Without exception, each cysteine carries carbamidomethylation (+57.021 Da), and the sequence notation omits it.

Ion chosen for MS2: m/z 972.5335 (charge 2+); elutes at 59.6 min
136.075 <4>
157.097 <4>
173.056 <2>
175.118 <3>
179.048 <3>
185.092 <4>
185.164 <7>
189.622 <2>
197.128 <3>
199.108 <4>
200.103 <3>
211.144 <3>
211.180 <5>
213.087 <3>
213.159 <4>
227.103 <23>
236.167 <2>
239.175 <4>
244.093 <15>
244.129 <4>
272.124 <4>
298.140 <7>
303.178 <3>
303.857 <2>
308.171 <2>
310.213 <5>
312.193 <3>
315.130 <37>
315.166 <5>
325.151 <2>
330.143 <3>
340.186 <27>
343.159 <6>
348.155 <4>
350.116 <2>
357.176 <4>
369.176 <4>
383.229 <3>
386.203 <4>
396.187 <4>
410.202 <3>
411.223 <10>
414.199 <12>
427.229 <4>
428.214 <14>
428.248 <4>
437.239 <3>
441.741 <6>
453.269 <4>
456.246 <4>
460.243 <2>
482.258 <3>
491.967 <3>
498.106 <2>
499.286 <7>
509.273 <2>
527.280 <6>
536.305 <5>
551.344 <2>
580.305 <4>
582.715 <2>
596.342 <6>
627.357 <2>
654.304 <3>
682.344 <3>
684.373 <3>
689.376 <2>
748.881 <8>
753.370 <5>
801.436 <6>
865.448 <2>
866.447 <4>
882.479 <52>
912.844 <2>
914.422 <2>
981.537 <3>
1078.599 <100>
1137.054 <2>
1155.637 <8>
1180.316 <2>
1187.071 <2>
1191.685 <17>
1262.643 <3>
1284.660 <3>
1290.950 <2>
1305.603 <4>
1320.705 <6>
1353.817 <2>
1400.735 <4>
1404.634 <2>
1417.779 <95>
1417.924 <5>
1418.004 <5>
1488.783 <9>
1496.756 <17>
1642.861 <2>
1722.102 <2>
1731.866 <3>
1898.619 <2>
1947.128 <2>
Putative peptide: IVN(+0.98)GAAPELPVPTGGPAVGAR
Est. probability: 0.99
Close rivals: -
Mods: deamidation on N3
Molecular formula: C86H142N24O27
Monoisotopic mass: 1943.0476 Da
Error: +2.5 ppm
Bond coverage: 12 of 20
Protein match: V-type proton ATPase subunit B, brain isoform (ATP6V1B2, P21281)
Residues: 9-29
Organism: Homo sapiens
Neutral mass: 1943.052 Da
Ion assignments:
  1078.599 y12+
  1417.779 y15+
  882.479 y10+
  315.130 int(N(+0.98)GAA)
  340.186 int(PEL)
  227.103 int(PE)
  1191.685 y13+
  244.093 int(N(+0.98)GA)
  411.223 int(APEL)
  499.286 a6+
  185.164 a2+
  298.140 int(APE)
  343.159 int(VN(+0.98)GA)
  1320.705 y14+
  596.342 y13++
  441.741 y10++
  527.280 b6+
  536.305 int(PELPV)
  310.213 int(LPV)
  753.370 b8+
  157.097 int(VG)
  1400.735 y15-NH3+
  428.248 a5+
  369.176 int(AAPE)
  272.124 int(VN(+0.98)G)
  456.246 b5+
  213.159 b2+
  199.108 int(PT)
  866.447 b9+
  197.128 int(PV)
  981.537 y11+
  211.144 int(LP)
  437.239 int(PELP)
  684.373 y8+
  303.178 y3+
  200.103 int(GAA)
  410.202 int(PTGGP)
  175.118 y1+
  865.448 y10-NH3+
  509.273 b6-H2O+
  627.357 y7+
  173.056 int(N(+0.98)G)

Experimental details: Species sampled: Homo sapiens. Sample details: clinical group: histologically normal; time: adult; material: retina; extract: basic reversed-phase peptide fractionation; method: basic reversed-phase fractionation, LTQ Orbitrap Elite; fraction: 12. Fragmented using HCD.